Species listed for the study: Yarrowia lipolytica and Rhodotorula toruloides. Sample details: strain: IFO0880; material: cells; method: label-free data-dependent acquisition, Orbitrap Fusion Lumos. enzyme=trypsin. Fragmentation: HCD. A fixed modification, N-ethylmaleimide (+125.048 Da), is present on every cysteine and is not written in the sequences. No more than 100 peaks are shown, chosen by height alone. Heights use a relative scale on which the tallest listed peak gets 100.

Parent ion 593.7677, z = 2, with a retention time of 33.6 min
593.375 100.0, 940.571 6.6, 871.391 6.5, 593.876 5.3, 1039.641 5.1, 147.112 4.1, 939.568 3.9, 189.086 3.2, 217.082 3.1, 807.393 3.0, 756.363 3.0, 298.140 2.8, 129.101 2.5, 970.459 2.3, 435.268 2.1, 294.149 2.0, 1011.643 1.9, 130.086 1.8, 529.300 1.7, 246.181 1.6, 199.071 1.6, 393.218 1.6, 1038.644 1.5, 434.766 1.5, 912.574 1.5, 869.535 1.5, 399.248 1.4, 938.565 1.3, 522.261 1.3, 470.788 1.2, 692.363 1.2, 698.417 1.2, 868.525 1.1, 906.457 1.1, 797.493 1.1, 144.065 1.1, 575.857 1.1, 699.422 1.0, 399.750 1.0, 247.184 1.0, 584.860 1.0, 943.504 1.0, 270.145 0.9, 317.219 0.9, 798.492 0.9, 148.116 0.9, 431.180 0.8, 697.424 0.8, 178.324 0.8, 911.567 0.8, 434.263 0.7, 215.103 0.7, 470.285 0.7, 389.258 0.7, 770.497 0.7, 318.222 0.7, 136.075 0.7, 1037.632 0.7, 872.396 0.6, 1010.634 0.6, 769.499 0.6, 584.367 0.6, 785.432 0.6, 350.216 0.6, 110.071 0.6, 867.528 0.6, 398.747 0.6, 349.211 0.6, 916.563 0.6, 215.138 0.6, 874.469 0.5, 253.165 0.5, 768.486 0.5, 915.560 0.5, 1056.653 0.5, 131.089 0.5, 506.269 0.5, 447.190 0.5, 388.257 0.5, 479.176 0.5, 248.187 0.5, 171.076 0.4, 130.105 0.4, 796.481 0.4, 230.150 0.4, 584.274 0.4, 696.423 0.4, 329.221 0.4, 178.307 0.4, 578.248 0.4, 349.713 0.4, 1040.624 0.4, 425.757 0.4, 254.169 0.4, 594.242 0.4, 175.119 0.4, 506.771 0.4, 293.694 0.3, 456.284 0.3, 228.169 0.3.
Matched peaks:
| m/z | ion |
|---|---|
| 871.391 | y7 |
| 147.112 | y1 |
| 189.086 | a2 |
| 217.082 | b2 |
| 807.393 | y7-CH4SO |
| 756.363 | y6 |
| 298.140 | b3-H2O |
| 129.101 | y1-H2O |
| 970.459 | y8 |
| 294.149 | y2 |
| 130.086 | y1-NH3 |
| 529.300 | y5-CH4SO |
| 199.071 | b2-H2O |
| 393.218 | y3 |
| 522.261 | y4 |
| 692.363 | y6-CH4SO |
| 906.457 | y8-CH4SO |
| 148.116 | y1 iso1 |
| 431.180 | b4 |
| 136.075 | immonium Y |
| 872.396 | y7 iso1 |
| 131.089 | y1-NH3 iso1 |
| 447.190 | internal AEVM[+15.9949] |
| 479.176 | internal DYAE |
| 130.105 | y1-H2O iso1 |
| 230.150 | y2-CH4SO |
| 329.221 | y3-CH4SO |
Likeliest peptide: DTVDYAEVM[+15.9949]K
Chance of being right: 99%
Mods: oxidation on M9 | Elemental formula: C50H79N11O20S | Cleavages seen: 7 of 9 | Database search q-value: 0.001 | Order taken from the database: D1-T2, Y5-A6